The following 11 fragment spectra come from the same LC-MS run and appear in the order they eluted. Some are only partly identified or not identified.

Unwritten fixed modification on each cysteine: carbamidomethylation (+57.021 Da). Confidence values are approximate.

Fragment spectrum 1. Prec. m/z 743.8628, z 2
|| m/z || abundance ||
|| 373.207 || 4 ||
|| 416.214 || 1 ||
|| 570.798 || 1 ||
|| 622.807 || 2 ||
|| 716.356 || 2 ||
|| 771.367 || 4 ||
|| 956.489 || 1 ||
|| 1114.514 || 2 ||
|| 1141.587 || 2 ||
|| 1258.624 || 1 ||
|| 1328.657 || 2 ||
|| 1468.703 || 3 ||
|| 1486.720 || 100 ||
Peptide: ASADVSGKPWDPEK (fairly confident)
Monoisotopic mass: 1485.7100 Da
Precursor mass error: +0.7 ppm
Precursor neutral mass: 1485.711 Da
What each peak is: 373.207 [y3], 771.367 [y6], 956.489 [y8], 1328.657 [y12], 716.356 [b8], 1114.514 [b11], 1486.720 [prec]

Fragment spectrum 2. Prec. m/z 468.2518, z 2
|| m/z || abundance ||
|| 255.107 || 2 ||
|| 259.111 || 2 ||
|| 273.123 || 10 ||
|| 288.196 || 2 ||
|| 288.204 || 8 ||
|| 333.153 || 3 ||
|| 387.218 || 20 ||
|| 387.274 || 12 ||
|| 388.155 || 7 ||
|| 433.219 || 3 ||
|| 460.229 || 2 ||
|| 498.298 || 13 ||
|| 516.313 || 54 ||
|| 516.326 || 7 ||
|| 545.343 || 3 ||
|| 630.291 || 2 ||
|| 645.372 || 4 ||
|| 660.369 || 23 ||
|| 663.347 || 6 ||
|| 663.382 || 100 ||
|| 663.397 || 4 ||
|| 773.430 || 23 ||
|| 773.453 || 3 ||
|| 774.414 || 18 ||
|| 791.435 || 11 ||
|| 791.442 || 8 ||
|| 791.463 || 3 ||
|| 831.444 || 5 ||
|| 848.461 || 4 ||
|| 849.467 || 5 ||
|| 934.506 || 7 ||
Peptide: SGQFEVIR (confident)
Monoisotopic mass: 934.4872 Da
Precursor mass error: +1.9 ppm
Precursor neutral mass: 934.489 Da
What each peak is: 288.204 [y2], 387.274 [y3], 516.313 [y4], 663.382 [y5], 791.442 [y6], 848.461 [y7], 273.123 [b3], 498.298 [y4-H2O], 645.372 [y5-H2O], 773.430 [y6-H2O], 774.414 [y6-NH3], 387.218 [y6-H2O++], 831.444 [y7-NH3], 255.107 [b3-H2O], 630.291 [b6-H2O]

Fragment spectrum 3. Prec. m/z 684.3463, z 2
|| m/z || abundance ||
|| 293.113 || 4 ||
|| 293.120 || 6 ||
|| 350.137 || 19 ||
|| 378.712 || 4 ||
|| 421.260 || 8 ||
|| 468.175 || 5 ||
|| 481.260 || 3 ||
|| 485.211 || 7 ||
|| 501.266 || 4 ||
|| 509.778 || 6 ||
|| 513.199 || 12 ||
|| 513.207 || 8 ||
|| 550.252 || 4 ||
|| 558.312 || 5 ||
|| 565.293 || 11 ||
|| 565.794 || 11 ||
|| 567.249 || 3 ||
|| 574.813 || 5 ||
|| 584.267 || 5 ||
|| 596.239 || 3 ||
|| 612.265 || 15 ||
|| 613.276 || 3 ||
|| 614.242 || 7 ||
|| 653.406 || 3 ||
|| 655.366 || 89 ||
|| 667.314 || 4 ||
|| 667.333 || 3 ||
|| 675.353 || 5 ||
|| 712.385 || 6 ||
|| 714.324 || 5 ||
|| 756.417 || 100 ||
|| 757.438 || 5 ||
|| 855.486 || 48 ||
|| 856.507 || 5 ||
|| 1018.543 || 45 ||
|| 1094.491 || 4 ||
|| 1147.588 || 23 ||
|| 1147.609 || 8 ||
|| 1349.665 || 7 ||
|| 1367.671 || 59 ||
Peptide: GYEYVTPHFVR (confident)
Monoisotopic mass: 1366.6670 Da
Precursor mass error: +8.1 ppm
Precursor neutral mass: 1366.678 Da
What each peak is: 421.260 [y3], 558.312 [y4], 655.366 [y5], 756.417 [y6], 378.712 [y6++], 855.486 [y7], 1018.543 [y8], 509.778 [y8++], 1147.588 [y9], 350.137 [b3], 513.199 [b4], 612.265 [b5], 1094.491 [b9], 501.266 [y8-NH3++], 565.293 [y9-H2O++], 565.794 [y9-NH3++], 1367.671 [prec], 293.113 [int YE], 481.260 [int PHFV]

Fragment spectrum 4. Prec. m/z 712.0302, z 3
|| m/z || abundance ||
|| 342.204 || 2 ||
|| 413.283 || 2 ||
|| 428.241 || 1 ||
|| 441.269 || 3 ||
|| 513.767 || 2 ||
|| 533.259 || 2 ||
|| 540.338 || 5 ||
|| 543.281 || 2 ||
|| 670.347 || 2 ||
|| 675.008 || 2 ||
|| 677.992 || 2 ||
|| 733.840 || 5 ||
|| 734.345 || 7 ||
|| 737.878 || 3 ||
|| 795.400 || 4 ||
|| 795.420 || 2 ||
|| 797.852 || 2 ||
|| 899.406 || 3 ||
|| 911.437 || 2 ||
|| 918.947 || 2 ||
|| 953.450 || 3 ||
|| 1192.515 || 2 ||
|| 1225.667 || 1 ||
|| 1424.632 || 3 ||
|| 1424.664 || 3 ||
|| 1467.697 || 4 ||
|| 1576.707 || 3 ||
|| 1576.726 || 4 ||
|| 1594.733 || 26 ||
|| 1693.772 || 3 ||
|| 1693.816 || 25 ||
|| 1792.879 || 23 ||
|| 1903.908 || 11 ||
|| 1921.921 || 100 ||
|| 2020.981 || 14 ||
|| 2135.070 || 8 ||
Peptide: LVEVVQGDREVDYVEEGKA (fairly confident)
Monoisotopic mass: 2133.0590 Da
Precursor mass error: +4.6 ppm
Precursor neutral mass: 2133.069 Da
What each peak is: 533.259 [y5], 795.400 [y7], 733.840 [y13++], 1594.733 [y14], 1693.816 [y15], 1792.879 [y16], 1921.921 [y17], 2020.981 [y18], 342.204 [b3], 441.269 [b4], 540.338 [b5], 670.347 [b12++], 1576.726 [y14-H2O], 1903.908 [y17-H2O], 734.345 [y13++ iso1]

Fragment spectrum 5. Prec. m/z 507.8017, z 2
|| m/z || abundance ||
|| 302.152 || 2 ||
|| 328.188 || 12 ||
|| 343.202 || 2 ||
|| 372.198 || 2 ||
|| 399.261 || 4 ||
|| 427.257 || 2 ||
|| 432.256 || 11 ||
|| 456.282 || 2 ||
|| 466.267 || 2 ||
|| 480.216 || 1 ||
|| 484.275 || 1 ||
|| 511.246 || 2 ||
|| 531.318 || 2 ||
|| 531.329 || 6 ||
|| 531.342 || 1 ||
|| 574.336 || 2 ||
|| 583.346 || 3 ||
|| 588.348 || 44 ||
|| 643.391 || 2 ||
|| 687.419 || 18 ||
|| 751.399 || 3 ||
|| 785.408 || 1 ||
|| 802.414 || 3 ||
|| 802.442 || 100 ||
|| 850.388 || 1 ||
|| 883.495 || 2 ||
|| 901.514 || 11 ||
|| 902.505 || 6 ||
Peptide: IVDVGVLSGR (confident)
Monoisotopic mass: 1013.5869 Da
Precursor mass error: +1.9 ppm
Precursor neutral mass: 1013.589 Da
What each peak is: 432.256 [y4], 531.329 [y5], 588.348 [y6], 687.419 [y7], 802.442 [y8], 901.514 [y9], 328.188 [b3], 427.257 [b4], 484.275 [b5], 583.346 [b6], 302.152 [y3-NH3], 785.408 [y8-NH3], 883.495 [y9-H2O], 466.267 [b5-H2O], 399.261 [a4], 456.282 [a5]

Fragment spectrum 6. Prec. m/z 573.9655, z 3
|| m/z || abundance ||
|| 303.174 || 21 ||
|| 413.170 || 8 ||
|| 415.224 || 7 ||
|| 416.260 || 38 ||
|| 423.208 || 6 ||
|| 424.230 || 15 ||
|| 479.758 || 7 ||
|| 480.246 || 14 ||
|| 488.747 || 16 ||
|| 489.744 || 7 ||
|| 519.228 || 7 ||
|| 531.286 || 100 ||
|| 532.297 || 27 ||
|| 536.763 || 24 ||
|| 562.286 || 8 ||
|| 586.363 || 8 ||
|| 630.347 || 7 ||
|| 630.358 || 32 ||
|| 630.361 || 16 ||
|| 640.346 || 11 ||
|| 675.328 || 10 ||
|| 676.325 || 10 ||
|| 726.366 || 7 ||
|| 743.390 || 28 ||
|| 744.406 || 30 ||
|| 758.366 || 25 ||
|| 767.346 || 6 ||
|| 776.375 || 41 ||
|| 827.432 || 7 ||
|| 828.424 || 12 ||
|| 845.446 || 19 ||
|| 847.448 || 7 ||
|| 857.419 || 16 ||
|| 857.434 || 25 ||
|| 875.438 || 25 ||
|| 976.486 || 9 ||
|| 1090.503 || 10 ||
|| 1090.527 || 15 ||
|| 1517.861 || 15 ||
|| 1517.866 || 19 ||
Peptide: SFFHGVTVTNVDIGAR (confident)
Monoisotopic mass: 1718.8740 Da
Precursor mass error: +0.4 ppm
Precursor neutral mass: 1718.875 Da
What each peak is: 303.174 [y3], 416.260 [y4], 531.286 [y5], 630.358 [y6], 744.406 [y7], 845.446 [y8], 743.390 [y14++], 519.228 [b4], 675.328 [b6], 776.375 [b7], 875.438 [b8], 976.486 [b9], 488.747 [b9++], 1090.527 [b10], 827.432 [y8-H2O], 828.424 [y8-NH3], 758.366 [b7-H2O], 857.434 [b8-H2O], 536.763 [b10-H2O++], 847.448 [a8]

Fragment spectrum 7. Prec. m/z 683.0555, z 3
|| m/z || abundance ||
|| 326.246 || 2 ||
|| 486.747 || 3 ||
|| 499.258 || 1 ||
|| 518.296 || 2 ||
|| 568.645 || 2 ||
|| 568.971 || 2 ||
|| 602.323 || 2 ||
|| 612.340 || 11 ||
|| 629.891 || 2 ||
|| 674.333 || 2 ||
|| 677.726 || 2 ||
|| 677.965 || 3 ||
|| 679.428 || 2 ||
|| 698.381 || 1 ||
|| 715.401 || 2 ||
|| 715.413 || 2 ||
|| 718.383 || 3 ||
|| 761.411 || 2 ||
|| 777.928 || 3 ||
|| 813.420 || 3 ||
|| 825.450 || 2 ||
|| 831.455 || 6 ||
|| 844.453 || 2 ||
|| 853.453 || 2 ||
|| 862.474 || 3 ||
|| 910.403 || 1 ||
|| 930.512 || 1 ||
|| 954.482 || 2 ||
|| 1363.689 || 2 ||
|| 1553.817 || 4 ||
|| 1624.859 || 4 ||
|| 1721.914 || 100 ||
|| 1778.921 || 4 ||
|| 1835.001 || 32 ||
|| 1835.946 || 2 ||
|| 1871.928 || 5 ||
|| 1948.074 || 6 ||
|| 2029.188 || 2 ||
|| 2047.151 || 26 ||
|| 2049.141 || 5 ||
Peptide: VLLPAHRPTFAELEQAVR (fairly confident)
Monoisotopic mass: 2046.1374 Da
Precursor mass error: +3.5 ppm
Precursor neutral mass: 2046.145 Da
What each peak is: 602.323 [y5], 715.413 [y6], 844.453 [y7], 1553.817 [y13], 1624.859 [y14], 1721.914 [y15], 1835.001 [y16], 612.340 [y16+++], 1948.074 [y17], 326.246 [b3], 698.381 [y6-NH3], 2047.151 [prec]

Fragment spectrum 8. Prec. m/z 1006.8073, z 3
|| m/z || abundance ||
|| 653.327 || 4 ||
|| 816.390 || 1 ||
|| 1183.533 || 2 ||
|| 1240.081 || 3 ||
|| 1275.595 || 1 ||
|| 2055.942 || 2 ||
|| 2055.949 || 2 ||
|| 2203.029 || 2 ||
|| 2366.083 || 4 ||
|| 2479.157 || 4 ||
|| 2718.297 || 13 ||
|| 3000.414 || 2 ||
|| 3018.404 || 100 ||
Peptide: GGGEPAAIYFDNSQTGWYLGMDKDGQLK (tentative)
Precursor neutral mass: 3017.400 Da
What each peak is: 2055.942 [y18], 2203.029 [y19], 2366.083 [y20], 1183.533 [y20++], 2479.157 [y21], 1240.081 [y21++], 1275.595 [y22++], 2718.297 [y24], 653.327 [b8], 816.390 [b9], 3018.404 [prec]

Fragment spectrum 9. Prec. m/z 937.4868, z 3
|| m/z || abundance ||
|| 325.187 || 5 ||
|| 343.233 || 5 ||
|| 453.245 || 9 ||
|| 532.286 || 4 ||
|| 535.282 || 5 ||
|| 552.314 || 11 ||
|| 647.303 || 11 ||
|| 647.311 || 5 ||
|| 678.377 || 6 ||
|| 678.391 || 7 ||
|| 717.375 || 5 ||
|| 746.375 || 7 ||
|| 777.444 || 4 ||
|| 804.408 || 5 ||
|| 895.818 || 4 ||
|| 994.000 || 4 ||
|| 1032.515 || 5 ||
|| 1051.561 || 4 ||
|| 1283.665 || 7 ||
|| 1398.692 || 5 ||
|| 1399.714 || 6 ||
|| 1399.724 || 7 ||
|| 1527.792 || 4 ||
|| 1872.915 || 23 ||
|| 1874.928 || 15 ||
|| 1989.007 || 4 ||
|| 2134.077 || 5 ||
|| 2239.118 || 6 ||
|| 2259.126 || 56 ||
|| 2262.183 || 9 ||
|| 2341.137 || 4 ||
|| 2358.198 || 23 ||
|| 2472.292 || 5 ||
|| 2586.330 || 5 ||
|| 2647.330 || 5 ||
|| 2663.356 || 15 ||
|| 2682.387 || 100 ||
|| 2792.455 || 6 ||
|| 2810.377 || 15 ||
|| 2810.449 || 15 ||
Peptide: GAPNIVPGVHEVELDGSSQFVSFTPVK (fairly confident)
Monoisotopic mass: 2809.4287 Da
Precursor mass error: +3.5 ppm
Precursor neutral mass: 2809.439 Da
What each peak is: 343.233 [y3], 678.377 [y6], 777.444 [y7], 1283.665 [y12], 1398.692 [y13], 2259.126 [y21], 2358.198 [y22], 2682.387 [y25], 453.245 [b5], 552.314 [b6], 1527.792 [b15], 535.282 [b6-NH3], 2810.449 [prec], 325.187 [int PNI]

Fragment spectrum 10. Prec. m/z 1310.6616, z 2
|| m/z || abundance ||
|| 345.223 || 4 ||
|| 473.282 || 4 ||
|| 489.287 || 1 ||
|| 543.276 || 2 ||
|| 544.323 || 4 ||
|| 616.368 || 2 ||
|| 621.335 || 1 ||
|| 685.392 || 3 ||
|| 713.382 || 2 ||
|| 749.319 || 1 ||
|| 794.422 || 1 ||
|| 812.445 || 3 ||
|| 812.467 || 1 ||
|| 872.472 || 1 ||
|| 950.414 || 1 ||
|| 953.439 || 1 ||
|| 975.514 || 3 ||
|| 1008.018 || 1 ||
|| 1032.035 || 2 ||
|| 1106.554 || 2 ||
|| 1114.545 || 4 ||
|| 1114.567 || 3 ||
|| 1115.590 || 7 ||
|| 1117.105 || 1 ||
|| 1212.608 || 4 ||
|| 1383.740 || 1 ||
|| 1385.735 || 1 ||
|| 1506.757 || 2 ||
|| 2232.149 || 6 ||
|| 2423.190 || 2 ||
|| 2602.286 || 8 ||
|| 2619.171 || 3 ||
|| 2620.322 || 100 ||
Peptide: VVTENGIVYMMGLVNQQEAAQAVR (fairly confident)
Monoisotopic mass: 2619.3149 Da
Precursor mass error: -2.4 ppm
Precursor neutral mass: 2619.309 Da
What each peak is: 345.223 [y3], 473.282 [y4], 544.323 [y5], 872.472 [y8], 1114.567 [y10], 1383.740 [y13], 543.276 [b5], 713.382 [b7], 812.445 [b8], 975.514 [b9], 1106.554 [b10], 1506.757 [b14], 685.392 [a7], 2620.322 [prec]

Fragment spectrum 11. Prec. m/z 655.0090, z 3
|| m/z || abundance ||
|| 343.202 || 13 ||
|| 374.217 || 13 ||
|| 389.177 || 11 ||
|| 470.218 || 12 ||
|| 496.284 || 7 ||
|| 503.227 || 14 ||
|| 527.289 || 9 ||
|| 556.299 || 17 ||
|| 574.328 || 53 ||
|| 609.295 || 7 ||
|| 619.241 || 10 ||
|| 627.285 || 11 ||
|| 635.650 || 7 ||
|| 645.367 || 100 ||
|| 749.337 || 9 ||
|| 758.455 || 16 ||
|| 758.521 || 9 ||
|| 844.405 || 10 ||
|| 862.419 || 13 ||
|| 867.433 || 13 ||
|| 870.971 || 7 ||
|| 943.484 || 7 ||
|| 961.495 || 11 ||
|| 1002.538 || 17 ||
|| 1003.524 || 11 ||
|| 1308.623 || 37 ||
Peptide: ATYNADLLVDEIASLQAR (fairly confident)
Monoisotopic mass: 1962.0058 Da
Precursor mass error: -0.3 ppm
Precursor neutral mass: 1962.005 Da
What each peak is: 374.217 [y3], 574.328 [y5], 645.367 [y6], 758.455 [y7], 1002.538 [y9], 749.337 [b7], 862.419 [b8], 961.495 [b9], 503.227 [b5-H2O], 619.241 [b6-NH3], 844.405 [b8-H2O], 943.484 [b9-H2O]

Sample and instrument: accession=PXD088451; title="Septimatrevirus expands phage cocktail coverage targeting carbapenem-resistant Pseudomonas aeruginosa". Septimatrevirus and Pbunavirus phages were isolated and characterized for host range against carbapenem-resistant Pseudomonas aeruginosa, cytotoxicity and cocktail stability. Proteomics was used to characterize a purified phage preparation (virion proteins); a single run is deposited. Proteins extracted in SDT buffer at 95°C, FASP digestion with trypsin, peptides extracted with formic acid/acetonitrile into PEG-preloaded vials; nanoLC (RSLC, 2-column, 108 min) DDA on timsTOF HT. Protease used: trypsin. The instrument in this experiment was timsTOF HT.